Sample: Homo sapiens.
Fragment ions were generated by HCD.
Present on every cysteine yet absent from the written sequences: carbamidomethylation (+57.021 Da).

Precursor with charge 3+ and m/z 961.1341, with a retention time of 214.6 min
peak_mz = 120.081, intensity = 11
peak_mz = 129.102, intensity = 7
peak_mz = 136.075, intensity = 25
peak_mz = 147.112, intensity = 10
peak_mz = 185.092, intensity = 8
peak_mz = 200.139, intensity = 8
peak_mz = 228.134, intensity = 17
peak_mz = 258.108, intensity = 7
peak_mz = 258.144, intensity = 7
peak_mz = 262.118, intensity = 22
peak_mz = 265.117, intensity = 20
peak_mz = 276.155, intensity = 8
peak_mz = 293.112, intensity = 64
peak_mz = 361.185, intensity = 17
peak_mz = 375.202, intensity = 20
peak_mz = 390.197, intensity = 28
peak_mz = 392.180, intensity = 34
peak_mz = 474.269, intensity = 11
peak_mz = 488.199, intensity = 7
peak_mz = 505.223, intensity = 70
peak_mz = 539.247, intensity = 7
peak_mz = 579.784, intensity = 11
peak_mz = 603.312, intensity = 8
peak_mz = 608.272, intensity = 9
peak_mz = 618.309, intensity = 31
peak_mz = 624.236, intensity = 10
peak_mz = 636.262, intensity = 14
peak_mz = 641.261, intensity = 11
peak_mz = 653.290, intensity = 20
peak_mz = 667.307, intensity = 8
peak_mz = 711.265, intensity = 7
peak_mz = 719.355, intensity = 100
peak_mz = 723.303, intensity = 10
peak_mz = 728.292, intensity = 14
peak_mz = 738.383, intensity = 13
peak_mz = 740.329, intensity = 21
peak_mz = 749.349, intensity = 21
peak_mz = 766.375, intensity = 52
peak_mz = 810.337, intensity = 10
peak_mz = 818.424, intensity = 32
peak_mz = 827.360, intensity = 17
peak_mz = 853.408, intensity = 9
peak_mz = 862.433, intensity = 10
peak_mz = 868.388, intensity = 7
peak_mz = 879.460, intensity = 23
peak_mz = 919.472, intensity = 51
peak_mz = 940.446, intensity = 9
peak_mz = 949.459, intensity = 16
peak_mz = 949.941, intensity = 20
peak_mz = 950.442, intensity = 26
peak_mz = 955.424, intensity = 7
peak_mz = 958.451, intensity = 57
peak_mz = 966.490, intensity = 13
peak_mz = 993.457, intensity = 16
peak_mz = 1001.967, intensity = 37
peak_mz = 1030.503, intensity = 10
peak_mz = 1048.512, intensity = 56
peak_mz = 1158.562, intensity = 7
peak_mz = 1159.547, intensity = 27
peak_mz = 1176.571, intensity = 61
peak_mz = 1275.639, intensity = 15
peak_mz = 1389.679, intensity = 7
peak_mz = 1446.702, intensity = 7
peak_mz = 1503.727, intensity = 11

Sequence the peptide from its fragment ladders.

The precursor sits at m/z 961.1341 with charge 3+, so the neutral mass is 2880.380 Da.

y ladder from the C-terminus, baseline water + proton = 19.018:
y1 147.112: +128.094 = K
y2 276.155: +129.043 = E
y3 390.197: +114.042 = N
y4 505.223: +115.026 = D
y5 618.309: +113.086 = L/I
y6 719.355: +101.046 = T
y7 818.424: +99.069 = V
y8 919.472: +101.048 = T
y9 1048.512: +129.040 = E
y10 1176.571: +128.059 = Q
y11 1275.639: +99.068 = V
y12 1389.679: +114.040 = N
y13 1446.702: +57.023 = G
y14 1503.727: +57.025 = G
What is left from the last y ion to MH+: 1377.66 = a gap that this step does not resolve

The b series is read from the N-terminus and starts from a proton (1.007):
b2 293.112: +292.105 = possibly E + Y
b3 392.180: +99.068 = V
b4 539.247: +147.067 = F
b5 653.290: +114.043 = N
b6 766.375: +113.085 = L/I
b7 879.460: +113.085 = L/I
b8 966.490: +87.030 = S

Joining the ladders at b 966.490 and y 1503.727: 412.18 = a gap that this step does not resolve

That gives [gap 292.105]VFNLLS[gap 412.18]GGNVQETVTLDNEK; these steps do not settle the rest. L stands for leucine or isoleucine, which have the same mass.

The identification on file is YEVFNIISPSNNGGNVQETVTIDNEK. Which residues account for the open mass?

The gap of 292.105 is YE, calculated 292.106.
The gap of 412.18 is PSNN, calculated 412.171.
Total: 2880.378 Da calculated, 2880.380 Da from the precursor.

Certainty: near certain, 99%
Fragment matches: y6+ at 719.355, y4+ at 505.223, b2+ at 293.112, y10+ at 1176.571, y18++ at 958.451, y9+ at 1048.512, b6+ at 766.375, y8+ at 919.472, y19++ at 1001.967, b3+ at 392.180, y7+ at 818.424, y5+ at 618.309, y3+ at 390.197, y10-NH3+ at 1159.547, y18-NH3++ iso1 at 950.442, imm(Y) at 136.075, b7+ at 879.460, int. FN at 262.118, b6-NH3+ at 749.349, b5+ at 653.290, y18-NH3++ at 949.941, a2+ at 265.117, int. FNI at 375.202, int. NI at 228.134, int. VFN at 361.185, b8-NH3+ at 949.459, y19-NH3++ at 993.457, y11+ at 1275.639, b5-NH3+ at 636.262, a6+ at 738.383, b8+ at 966.490, y10-H2O++ at 579.784, imm(F) at 120.081, int. VFNI at 474.269, y14+ at 1503.727, y9-H2O+ at 1030.503, b7-NH3+ at 862.433, y1+ at 147.112, y2+ at 276.155, int. NI-CO at 200.139, int. SP at 185.092, y4-NH3+ at 488.199, y12+ at 1389.679, b4+ at 539.247, y2-H2O+ at 258.144, int. QE at 258.108, y10-H2O+ at 1158.562, y1-H2O+ at 129.102, y13+ at 1446.702